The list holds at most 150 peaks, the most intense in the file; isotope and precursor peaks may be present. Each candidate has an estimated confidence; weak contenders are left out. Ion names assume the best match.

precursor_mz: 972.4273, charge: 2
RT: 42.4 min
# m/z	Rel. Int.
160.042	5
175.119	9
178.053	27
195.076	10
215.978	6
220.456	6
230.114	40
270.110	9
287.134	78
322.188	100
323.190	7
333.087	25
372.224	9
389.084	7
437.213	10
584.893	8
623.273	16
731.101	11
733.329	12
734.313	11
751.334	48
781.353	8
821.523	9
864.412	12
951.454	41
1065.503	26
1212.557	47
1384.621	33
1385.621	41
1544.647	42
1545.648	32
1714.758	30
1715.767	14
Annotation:
* 175.12 = y1 +R
* 322.19 = y2 +F
* 437.21 = y3 +D
* 623.27 = y5 +AD
* 751.33 = y6 +Q
* 864.41 = y7 +I
* 951.45 = y8 +S
* 1065.50 = y9 +N
* 1212.56 = y10 +F
* 1384.62 = y12 +GD
* 1544.65 = y13 +C(+57.02)
* 1714.76 = y15 +GL
* 230.11 = b2 +TQ
* 287.13 = b3 +G
* 733.33 = y6-H2O
* 734.31 = y6-NH3
* 270.11 = b3-NH3
* 333.09 = int(C(+57.02)GD)
* 323.19 = y2 13C
* 1385.62 = y12 13C
* 1545.65 = y13 13C
* 1715.77 = y15 13C
Call: TQGLC(+57.02)GDFNSIQADDFR - 99%
PTMs: carbamidomethylation on C5
Calculated monoisotopic mass: 1942.8479 Da
Error: -4.1 ppm
Intensity explained: 87%
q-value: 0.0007

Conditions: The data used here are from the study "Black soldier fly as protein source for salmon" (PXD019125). Organism of origin: Salmo salar. Sample details: material: skin mucus; time: 7 weeks of feeding. Proteins were subjected to digestion with trypsin. Mass spectrometer Q Exactive, fragmentation HCD.